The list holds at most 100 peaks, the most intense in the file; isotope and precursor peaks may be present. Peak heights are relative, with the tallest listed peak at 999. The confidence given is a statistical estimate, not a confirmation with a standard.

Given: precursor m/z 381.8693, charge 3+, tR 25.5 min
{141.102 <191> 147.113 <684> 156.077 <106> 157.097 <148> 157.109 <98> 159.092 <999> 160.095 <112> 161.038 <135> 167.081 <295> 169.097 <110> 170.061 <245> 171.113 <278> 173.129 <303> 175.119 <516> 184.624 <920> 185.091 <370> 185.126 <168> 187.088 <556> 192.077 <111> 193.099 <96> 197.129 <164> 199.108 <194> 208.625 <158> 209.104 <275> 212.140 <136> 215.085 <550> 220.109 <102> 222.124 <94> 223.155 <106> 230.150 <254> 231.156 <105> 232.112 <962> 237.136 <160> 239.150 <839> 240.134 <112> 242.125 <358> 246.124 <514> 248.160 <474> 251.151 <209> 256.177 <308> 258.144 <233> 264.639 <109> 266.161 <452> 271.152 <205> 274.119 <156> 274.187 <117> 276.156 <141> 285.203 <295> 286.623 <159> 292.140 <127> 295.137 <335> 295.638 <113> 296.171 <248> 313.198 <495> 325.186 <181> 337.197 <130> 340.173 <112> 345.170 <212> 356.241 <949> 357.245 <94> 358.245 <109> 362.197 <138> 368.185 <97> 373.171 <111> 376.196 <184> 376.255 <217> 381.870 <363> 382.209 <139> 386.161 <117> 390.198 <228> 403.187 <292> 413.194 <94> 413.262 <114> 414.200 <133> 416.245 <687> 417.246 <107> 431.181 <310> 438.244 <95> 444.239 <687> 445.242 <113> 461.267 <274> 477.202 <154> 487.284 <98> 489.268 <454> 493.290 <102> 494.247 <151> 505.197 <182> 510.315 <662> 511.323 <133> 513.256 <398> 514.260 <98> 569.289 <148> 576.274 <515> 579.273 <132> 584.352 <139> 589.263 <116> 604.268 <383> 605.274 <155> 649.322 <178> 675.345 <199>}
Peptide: RNC[Carbamidomethyl]WPRVR
Assignment confidence: 99%
Mods: carbamidomethylation on C3
Mass error: -1.7 ppm
Intensity explained: 17%
Backbone bonds with an ion: 5 of 7
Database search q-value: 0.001
Protein: Large ribosomal subunit protein uL2 (RPL8, A0A3Q2I3Z7)
Neutral mass: 1142.586 Da
Annotated peaks: 175.119 y1; 274.187 y2; 494.247 y7(2+); 271.152 b2; 431.181 b3; 157.109 y1-H2O; 256.177 y2-H2O; 413.262 y3-NH3; 510.315 y4-NH3; 403.187 a3; 376.196 parent-NH3(3+); 381.870 parent(3+); 159.092 imm. W; 160.095 imm. W 13C; 511.323 y4-NH3 13C

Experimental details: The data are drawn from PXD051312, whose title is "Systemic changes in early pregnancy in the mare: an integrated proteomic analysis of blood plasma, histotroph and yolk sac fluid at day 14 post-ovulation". Species of origin: Equus caballus. The digestion used trypsin. Fragmentation mode: HCD.